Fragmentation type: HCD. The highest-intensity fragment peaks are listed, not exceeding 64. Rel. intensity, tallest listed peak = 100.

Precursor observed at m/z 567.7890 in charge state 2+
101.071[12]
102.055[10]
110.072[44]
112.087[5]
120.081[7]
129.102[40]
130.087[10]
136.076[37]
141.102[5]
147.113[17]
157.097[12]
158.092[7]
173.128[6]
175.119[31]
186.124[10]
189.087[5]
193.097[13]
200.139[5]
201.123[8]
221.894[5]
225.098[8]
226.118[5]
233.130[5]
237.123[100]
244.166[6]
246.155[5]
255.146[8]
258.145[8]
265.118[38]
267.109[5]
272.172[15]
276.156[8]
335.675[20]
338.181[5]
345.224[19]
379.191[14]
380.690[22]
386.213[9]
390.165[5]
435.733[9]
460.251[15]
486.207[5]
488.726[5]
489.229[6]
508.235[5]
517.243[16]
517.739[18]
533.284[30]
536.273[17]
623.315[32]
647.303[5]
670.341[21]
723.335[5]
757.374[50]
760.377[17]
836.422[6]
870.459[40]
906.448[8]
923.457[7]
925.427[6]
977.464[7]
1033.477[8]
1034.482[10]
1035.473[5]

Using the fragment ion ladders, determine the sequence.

The neutral mass is 1133.563 Da for the 2+ precursor at m/z 567.7890.

y ions: C-terminus first, starting mass water plus a proton (19.018):
y1 175.119: +156.101 = R
y2 272.172: +97.053 = P
y3 386.213: +114.041 = N
y4 533.284: +147.071 = F
y5 670.341: +137.057 = H
y6 757.374: +87.033 = S
y7 870.459: +113.085 = L/I
Last y ion to MH+: 264.11 = maybe T + Y; order not shown

What the steps support is [gap 264.11]LSHFNPR; they leave the rest open. Leu and Ile weigh the same, so both are written L.

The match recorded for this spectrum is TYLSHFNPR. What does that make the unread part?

264.11 = TY (calculated 264.111)
Total: 1133.562 Da calculated, 1133.563 Da from the precursor.

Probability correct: 99%
Annotated peaks:
* 237.12 = a(2)
* 757.37 = y(6)
* 110.07 = Imm-H
* 870.46 = y(7)
* 265.12 = b(2)
* 136.08 = Imm-Y
* 175.12 = y(1)
* 533.28 = y(4)
* 670.34 = y(5)
* 335.68 = y(5)²⁺
* 272.17 = y(2)
* 379.19 = y(6)²⁺
* 386.21 = y(3)
* 435.73 = y(7)²⁺
* 201.12 = int. LS
* 225.10 = int. SH
* 255.15 = y(2)-NH3
* 158.09 = y(1)-NH3
* 120.08 = Imm-F
* 173.13 = int. LS-CO
* 338.18 = int. LSH
* 486.21 = int. SHFN
* 112.09 = Imm-R-NH3